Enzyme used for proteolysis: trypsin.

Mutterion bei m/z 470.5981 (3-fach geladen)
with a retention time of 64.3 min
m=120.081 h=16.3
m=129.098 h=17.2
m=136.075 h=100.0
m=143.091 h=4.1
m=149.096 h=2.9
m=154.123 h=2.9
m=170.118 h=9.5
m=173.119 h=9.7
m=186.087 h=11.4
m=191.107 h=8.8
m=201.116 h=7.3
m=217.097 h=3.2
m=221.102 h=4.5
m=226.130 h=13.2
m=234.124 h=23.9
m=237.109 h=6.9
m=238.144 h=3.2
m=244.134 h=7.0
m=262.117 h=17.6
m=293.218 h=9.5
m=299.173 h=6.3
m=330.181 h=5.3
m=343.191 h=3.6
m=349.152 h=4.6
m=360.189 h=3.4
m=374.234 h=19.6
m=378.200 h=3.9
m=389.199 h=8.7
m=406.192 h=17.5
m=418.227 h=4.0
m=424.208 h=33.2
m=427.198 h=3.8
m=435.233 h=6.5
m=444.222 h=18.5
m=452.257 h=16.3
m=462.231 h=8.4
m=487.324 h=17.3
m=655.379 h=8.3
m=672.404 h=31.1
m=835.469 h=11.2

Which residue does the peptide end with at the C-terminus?
K, lysine.

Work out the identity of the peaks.
374.234 (y3); 487.324 (y4); 672.404 (y6); 835.469 (y7); 262.117 (b2); 462.231 (b4); 655.379 (y6-NH3); 444.222 (b4-H2O); 234.124 (a2); 186.087 (internal GQ); 299.173 (internal GQL); 349.152 (internal YGQ); 120.081 (F immonium); 136.075 (Y immonium)

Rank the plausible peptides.
NFLSLYGQLLNK (prob. 99%)